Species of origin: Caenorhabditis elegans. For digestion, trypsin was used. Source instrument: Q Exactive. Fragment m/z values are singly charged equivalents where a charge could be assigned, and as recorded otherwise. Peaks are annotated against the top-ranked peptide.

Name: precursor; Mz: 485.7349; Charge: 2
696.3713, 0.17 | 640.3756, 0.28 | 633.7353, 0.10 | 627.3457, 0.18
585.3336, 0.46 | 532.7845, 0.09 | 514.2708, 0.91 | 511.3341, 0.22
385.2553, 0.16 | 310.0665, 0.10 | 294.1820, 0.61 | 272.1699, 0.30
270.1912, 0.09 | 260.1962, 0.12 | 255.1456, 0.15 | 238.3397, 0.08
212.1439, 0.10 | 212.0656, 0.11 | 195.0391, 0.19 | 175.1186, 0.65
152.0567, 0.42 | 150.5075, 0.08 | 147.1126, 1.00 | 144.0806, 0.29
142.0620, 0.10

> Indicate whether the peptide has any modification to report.
No reportable modification.

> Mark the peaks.
y1 +K at 147.1126; y2 +F at 294.1820; y4 +GY at 514.2708; y5 +I at 627.3457; b2-NH3 at 212.0656

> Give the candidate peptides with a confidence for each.
NNDIGYFK (95%)